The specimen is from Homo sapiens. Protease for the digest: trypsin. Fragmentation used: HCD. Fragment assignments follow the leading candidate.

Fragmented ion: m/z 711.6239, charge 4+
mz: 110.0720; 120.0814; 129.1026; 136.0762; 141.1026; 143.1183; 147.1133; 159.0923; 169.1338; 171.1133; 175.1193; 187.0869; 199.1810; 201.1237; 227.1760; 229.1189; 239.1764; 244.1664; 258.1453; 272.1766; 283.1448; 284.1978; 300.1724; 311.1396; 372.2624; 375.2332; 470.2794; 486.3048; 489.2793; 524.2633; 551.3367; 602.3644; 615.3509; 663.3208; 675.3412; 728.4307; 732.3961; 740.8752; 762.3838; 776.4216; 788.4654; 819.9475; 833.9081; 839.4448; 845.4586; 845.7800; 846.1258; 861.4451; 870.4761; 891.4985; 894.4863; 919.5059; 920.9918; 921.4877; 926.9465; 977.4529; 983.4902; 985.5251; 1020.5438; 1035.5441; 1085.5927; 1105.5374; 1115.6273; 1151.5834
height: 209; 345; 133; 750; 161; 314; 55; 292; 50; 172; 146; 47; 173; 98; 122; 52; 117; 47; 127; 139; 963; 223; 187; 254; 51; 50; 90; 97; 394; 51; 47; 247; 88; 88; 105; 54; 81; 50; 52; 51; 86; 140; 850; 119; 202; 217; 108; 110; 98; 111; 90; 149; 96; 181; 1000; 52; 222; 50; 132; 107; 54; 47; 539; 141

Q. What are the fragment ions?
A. 175.1193 [y1 +R], 375.2332 [y3 +LS], 489.2793 [y4 +N], 602.3644 [y5 +L], 788.4654 [y7 +SV], 919.5059 [y8 +M], 1115.6273 [y10 +PV], 776.4216 [y13²⁺ +WIH], 819.9475 [y14²⁺ +S], 870.4761 [y15²⁺ +T], 920.9918 [y16²⁺ +T], 1035.5441 [y18²⁺ +TQ], 311.1396 [b2 +YF], 861.4451 [b22³⁺], 283.1448 [a2], 201.1237 [int. VT], 272.1766 [int. WI-CO], 300.1724 [int. WI], 524.2633 [int. SWIH], 110.0720 [immonium H], 120.0814 [immonium F], 136.0762 [immonium Y], 159.0923 [immonium W], 921.4877 [y16²⁺ M+1]

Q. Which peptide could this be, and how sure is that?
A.
1. YFINHVTQTTSWIHPVMSVLNLSR, very high, 99%